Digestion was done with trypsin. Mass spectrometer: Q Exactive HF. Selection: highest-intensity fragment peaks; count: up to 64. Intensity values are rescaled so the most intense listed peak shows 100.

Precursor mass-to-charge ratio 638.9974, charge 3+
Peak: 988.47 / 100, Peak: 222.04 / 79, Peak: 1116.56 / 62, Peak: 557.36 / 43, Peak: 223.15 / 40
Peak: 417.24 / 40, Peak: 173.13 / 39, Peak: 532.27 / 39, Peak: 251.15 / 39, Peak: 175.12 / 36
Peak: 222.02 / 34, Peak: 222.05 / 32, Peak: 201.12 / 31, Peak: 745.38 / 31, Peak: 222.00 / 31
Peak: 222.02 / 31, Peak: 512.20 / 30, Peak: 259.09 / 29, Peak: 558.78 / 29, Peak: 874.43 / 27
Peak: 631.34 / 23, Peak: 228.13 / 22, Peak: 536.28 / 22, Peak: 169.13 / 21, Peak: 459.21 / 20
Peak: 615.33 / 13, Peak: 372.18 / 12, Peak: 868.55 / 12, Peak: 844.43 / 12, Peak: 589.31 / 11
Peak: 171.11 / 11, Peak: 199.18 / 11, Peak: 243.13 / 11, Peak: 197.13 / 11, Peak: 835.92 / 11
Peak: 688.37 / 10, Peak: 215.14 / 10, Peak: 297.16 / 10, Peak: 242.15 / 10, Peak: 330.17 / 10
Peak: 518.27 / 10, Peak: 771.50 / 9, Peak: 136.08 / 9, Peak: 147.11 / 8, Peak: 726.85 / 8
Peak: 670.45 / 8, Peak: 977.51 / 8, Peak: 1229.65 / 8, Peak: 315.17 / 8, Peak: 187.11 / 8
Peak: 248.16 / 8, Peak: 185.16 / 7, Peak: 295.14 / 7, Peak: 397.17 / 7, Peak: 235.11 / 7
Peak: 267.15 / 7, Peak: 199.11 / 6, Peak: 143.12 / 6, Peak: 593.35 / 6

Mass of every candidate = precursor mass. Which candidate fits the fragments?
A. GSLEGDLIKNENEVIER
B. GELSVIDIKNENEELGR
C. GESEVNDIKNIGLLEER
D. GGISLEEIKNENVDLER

The answer is D.

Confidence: almost certain
Peak assignments:
ion	m/z
y1	175.12
b3	228.13
b4-H2O	297.16
b4	315.17
internal-SLE	330.17
internal-LEE	372.18
y3	417.24
internal-SLEE	459.21
y4	532.27
y9 2+	558.78
y10 2+	615.33
y5	631.34
y6	745.38
y14-NH3 2+	835.92
y14 2+	844.43
y7	874.43
y8	988.47
y9	1116.56
y10	1229.65